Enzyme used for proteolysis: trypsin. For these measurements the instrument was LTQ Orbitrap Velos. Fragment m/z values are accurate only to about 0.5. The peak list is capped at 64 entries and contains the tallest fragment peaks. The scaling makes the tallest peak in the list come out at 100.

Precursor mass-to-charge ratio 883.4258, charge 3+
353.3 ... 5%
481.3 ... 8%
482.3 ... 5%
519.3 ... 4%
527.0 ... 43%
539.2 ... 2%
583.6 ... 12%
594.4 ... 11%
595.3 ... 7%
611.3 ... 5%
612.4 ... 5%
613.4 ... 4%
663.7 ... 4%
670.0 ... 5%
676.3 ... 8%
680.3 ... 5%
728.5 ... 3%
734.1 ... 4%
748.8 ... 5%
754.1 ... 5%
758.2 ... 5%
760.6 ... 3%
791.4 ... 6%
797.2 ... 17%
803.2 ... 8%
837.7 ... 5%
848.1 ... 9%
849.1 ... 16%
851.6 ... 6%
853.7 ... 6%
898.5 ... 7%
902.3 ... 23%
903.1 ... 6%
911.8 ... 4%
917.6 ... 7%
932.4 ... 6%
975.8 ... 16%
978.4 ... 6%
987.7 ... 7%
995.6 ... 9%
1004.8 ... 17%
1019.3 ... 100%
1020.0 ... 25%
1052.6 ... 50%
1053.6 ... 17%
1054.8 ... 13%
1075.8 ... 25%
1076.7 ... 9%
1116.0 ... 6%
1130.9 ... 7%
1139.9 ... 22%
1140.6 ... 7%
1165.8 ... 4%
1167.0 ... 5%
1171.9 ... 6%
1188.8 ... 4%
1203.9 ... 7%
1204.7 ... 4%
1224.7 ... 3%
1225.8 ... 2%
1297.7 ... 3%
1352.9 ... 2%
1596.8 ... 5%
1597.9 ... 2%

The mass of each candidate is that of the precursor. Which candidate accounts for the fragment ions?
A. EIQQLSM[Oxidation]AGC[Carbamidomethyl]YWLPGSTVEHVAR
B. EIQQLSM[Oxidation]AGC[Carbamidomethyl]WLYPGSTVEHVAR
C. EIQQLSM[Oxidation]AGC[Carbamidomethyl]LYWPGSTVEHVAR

Pick A, EIQQLSM[Oxidation]AGC[Carbamidomethyl]YWLPGSTVEHVAR.

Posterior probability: 99%
Interpreted peaks: [(481.3, "b4-H2O"), (527.0, "y10(2+)"), (583.6, "y11(2+)"), (594.4, "b5-H2O or y5-NH3"), (611.3, "y5"), (612.4, "b5"), (676.3, "y12(2+)"), (758.2, "y13(2+)"), (898.5, "y8"), (902.3, "y16(2+)"), (917.6, "b8"), (975.8, "y17(2+)"), (1019.3, "y18(2+)"), (1052.6, "y10"), (1053.6, "y10 13C"), (1075.8, "y19(2+)"), (1139.9, "y20(2+)"), (1165.8, "y11"), (1203.9, "y21(2+)"), (1297.7, "b11"), (1596.8, "b13"), (1597.9, "b13 13C")]